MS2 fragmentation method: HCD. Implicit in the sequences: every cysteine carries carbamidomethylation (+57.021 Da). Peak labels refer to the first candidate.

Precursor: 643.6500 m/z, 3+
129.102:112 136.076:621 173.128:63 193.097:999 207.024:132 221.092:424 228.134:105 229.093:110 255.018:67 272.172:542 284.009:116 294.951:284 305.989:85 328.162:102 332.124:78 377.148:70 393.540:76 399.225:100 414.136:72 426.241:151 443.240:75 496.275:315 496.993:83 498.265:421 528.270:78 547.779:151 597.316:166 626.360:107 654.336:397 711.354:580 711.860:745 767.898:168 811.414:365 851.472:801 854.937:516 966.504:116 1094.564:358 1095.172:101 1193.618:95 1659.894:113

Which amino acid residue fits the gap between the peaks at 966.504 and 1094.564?
The gap comes to 128.060. The residue that fits is glutamine (Q), residue mass 128.059.

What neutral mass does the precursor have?
First m/z − 1.00728, then × 3: 1927.928 Da.

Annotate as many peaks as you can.
136.076  immonium Y
193.097  a2
221.092  b2
228.134  int(IN)
229.093  int(NN)
272.172  y2
328.162  int(NNV)
377.148  b4-H2O
426.241  y7++
498.265  y4
547.779  y9++
597.316  y10++
626.360  y5
654.336  y11++
711.354  y12++
711.860  y12++ M+1
767.898  y13++
811.414  y14++
851.472  y7
854.937  y15++
966.504  y8
1094.564  y9
1193.618  y10

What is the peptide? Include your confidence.
GYSSINNVQDPQKPEPR
Match probability: 0.99

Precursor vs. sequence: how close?
The mass error is -5.5 ppm, as the calculated m/z is 643.6535.